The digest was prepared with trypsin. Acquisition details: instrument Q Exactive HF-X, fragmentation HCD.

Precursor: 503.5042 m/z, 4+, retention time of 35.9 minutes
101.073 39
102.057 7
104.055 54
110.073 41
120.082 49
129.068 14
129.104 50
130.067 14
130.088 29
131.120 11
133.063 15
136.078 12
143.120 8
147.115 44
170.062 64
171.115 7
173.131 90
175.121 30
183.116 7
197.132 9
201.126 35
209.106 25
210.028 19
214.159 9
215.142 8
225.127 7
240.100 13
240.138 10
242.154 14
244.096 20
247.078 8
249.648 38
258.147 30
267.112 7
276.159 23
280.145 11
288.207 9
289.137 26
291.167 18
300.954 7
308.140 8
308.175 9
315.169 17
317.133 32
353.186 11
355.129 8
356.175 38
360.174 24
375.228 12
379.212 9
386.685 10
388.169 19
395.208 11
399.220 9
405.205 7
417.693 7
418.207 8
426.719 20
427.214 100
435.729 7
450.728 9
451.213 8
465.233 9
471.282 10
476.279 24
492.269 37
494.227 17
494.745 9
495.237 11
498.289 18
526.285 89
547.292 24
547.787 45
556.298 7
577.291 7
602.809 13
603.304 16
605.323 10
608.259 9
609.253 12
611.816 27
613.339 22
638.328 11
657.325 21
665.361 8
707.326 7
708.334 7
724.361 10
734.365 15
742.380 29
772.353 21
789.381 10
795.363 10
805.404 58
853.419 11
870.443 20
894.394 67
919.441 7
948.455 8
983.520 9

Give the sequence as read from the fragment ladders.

A precursor at m/z 503.5042 with charge 4+ means a neutral mass of 2009.988 Da.

y series, read from the C-terminus, beginning at water plus a proton (19.018):
y1 147.115: +128.097 = K
y2 276.159: +129.044 = E
y3 375.228: +99.069 = V
y4 476.279: +101.051 = T
y5 613.339: +137.060 = H
y6 742.380: +129.041 = E
y7 870.443: +128.063 = Q
y8 983.520: +113.077 = L/I
The whole peptide (MH+) lies 1027.47 above the last y ion, matching an unresolved gap

b ladder, read from the N-terminal end, beginning with a proton (1.007):
b ion 356.175: +355.168 = an unresolved gap
b ion 427.214: +71.039 = A
b ion 526.285: +99.071 = V
b ion 657.325: +131.040 = M
b ion 772.353: +115.028 = D

The complement of y 983.520 lies 256.13 from b 772.353: perhaps Q + Q

Putting the steps together: {355.168}AVMD{256.13}LQEHTVEK. This is not a full sequence. Any L could be I.

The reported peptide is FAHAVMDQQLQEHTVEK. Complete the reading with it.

FAH weighs 355.164, for the gap of 355.168.
QQ weighs 256.117, for the gap of 256.13.
Calculated mass 2009.963 Da; observed 2009.988 Da.

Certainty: 0.99
Annotated peaks: imm. Q at 101.073, imm. E at 102.057, imm. M at 104.055, imm. H at 110.073, imm. F at 120.082, y1-H2O at 129.104, y1-NH3 at 130.088, internal AV-CO at 143.120, y1 at 147.115, internal AV at 171.115, internal TV-CO at 173.131, internal TV-H2O at 183.116, internal TV at 201.126, internal AH at 209.106, internal QL-CO at 214.159, internal QL at 242.154, internal DQ at 244.096, internal MD at 247.078, y2-H2O at 258.147, internal EH at 267.112, y2 at 276.159, internal AHA at 280.145, internal HAV at 308.175, b3 at 356.175, y3 at 375.228, internal AHAV at 379.212, b7^2 at 386.685, a4 at 399.220, y7-H2O^2 at 426.719, b4 at 427.214, y7^2 at 435.729, y4 at 476.279, y8^2 at 492.269, a5 at 498.289, b5 at 526.285, y9-H2O^2 at 547.292, y9-NH3^2 at 547.787, y9^2 at 556.298, y10-NH3^2 at 611.816, y5 at 613.339, b6 at 657.325, y12-H2O^2 at 734.365, y6 at 742.380, b7 at 772.353, y7-NH3 at 853.419, y7 at 870.443, y8 at 983.520